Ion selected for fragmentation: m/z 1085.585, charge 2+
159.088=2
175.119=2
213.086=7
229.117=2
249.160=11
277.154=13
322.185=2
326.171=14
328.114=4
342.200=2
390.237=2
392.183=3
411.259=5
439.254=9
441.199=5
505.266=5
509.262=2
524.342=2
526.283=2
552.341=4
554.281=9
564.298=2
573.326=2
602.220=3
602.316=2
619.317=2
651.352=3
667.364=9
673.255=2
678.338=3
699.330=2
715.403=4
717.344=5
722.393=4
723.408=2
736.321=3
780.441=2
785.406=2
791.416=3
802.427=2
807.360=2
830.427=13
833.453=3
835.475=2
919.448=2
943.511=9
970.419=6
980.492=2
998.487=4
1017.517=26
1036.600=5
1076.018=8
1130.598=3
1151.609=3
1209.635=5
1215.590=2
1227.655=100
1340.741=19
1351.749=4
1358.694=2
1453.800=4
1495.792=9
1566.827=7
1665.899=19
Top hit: LYIDPDLLPLPELNTSQTK - 99%
Share of listed intensity explained: 70%
Precursor neutral mass: 2169.155 Da
Order not fixed by the main ion series: L1-Y2, P11-E12, T15-K19
Peak labels:
m/z 213.086: int DP
m/z 229.117: int ID
m/z 249.160: a2
m/z 277.154: b2
m/z 326.171: int IDP
m/z 328.114: int DPD
m/z 342.200: int DLL
m/z 390.237: b3
m/z 392.183: int YID
m/z 439.254: int PDLL
m/z 441.199: int IDPD
m/z 505.266: b4
m/z 509.262: y9 2+
m/z 564.298: y5
m/z 602.316: b5
m/z 678.338: y6
m/z 699.330: b6-H2O
m/z 717.344: b6
m/z 791.416: y7
m/z 802.427: a7
m/z 830.427: b7
m/z 833.453: y15 2+
m/z 943.511: b8
m/z 1017.517: y9
m/z 1130.598: y10
m/z 1209.635: y11-H2O
m/z 1227.655: y11
m/z 1340.741: y12
m/z 1665.899: y15

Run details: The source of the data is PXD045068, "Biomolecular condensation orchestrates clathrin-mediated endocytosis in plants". The sample is from Arabidopsis thaliana. Conditions of this sample: strain: PSB-D; material: cell suspension culture. The digesting enzyme was trypsin. MS/MS acquired on Q Exactive.